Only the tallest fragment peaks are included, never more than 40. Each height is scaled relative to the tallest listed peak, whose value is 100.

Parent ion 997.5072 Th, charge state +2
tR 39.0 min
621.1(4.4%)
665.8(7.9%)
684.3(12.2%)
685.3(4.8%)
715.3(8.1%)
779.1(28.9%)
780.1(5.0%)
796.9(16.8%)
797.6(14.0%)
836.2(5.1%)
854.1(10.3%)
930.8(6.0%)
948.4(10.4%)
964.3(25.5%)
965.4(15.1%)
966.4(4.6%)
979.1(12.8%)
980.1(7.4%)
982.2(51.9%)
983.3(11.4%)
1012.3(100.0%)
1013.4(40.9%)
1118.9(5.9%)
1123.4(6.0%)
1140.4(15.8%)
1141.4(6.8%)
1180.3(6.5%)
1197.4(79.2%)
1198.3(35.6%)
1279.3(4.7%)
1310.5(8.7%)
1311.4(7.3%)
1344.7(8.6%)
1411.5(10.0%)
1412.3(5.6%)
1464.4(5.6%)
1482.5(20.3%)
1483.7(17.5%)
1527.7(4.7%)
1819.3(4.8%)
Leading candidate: LGDLIATLGQPAETM[Oxidation]EYR
Probability: 0.90
Molecular formula: C86H140N22O30S | Monoisotopic mass: 1992.9826 Da | Share of listed intensity explained: 82% | Bond coverage: 8 of 17 | Species: Trichococcus patagoniensis | Residues whose order the peaks leave open: L1-I5, P11-E13, T14-M15, E16-R18
Fragment matches: b(7) = 684.3; b(7) isotope = 685.3; y(5) = 715.3; b(8)-H2O = 779.1; b(8)-H2O isotope = 780.1; b(8) = 797.6; b(9)-H2O = 836.2; b(10)-H2O = 964.3; b(10) = 982.2; b(10) isotope = 983.3; y(8) = 1012.3; y(8) isotope = 1013.4; y(9)-NH3 = 1123.4; y(9) = 1140.4; y(9) isotope = 1141.4; y(10)-NH3 = 1180.3; y(10) = 1197.4; y(10) isotope = 1198.3; y(11) = 1310.5; y(11) isotope = 1311.4; y(12) = 1411.5; y(12) isotope = 1412.3; y(13)-H2O = 1464.4; y(13) = 1482.5; y(13) isotope = 1483.7; b(15) = 1527.7

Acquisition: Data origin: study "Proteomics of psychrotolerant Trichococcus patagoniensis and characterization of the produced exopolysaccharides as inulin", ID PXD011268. The analysed material came from Trichococcus patagoniensis. Recorded for this sample: strain: DSM 18806T; material: cells; treatment: growth at 30 °C; extract: French press lysate, in-gel tryptic digest; fraction: gel slice b. Proteins were digested with trypsin. Recorded with CID fragmentation (instrument: LTQ Orbitrap). Low-resolution MS/MS; allow 0.5 m/z on fragment masses.